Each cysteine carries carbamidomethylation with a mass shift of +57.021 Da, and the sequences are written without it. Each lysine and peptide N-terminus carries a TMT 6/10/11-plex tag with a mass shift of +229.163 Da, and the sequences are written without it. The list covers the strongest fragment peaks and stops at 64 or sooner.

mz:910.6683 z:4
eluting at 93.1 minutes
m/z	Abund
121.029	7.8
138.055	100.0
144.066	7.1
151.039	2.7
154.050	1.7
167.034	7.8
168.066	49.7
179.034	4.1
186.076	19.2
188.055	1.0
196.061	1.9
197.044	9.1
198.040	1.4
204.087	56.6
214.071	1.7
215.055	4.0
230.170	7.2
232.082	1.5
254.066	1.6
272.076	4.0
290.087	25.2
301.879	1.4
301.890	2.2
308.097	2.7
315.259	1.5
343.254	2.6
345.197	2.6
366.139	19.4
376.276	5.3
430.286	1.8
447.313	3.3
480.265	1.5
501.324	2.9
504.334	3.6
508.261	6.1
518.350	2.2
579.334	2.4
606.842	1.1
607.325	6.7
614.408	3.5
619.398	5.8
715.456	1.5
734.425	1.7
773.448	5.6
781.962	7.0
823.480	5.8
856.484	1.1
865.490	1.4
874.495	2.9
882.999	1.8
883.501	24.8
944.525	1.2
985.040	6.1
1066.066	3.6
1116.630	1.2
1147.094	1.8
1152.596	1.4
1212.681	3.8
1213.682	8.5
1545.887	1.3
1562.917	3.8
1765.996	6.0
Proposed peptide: LSAITN(+2074.71)DTAAK picked at isotope +2 (prob. 90%)
Modifications: an N-glycan of composition HexNAc4Hex4NeuGc2 on N6 | Formula: C140[13C]8H247N21[15N]2O80 | Theoretical neutral mass: 3636.6176 Da | Matched intensity: 77% | Taxon: Mus musculus | Measured neutral mass: 3638.644 Da (M+2 peak) | Residues whose order the peaks leave open: none
Ion assignments: 138.06 is ox HexNAc fragment; 144.07 is ox HexNAc fragment; 168.07 is ox HexNAc-2H2O; 186.08 is ox HexNAc-H2O; 204.09 is ox HexNAc; 230.17 is tag ion; 290.09 is ox NeuGc-H2O; 308.10 is ox NeuGc; 315.26 is a1; 343.25 is b1; 366.14 is ox HexHexNAc; 376.28 is y1; 430.29 is b2; 447.31 is y2; 501.32 is b3; 518.35 is y3; 614.41 is b4; 619.40 is y4; 715.46 is b5; 734.43 is y5; 781.96 is Y0^2; 883.50 is Y1^2; 944.53 is b7; 985.04 is Y2^2; 1066.07 is Y3^2; 1147.09 is Y4^2; 1562.92 is Y0; 1766.00 is Y1

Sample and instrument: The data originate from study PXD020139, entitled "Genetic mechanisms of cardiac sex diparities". The sample material stems from Mus musculus. The sample: material: heart; mixed conditions: sexes and strains or genotypes in one TMT set; fraction: 3. The protease used was trypsin. Run on Q Exactive HF, fragmented with HCD.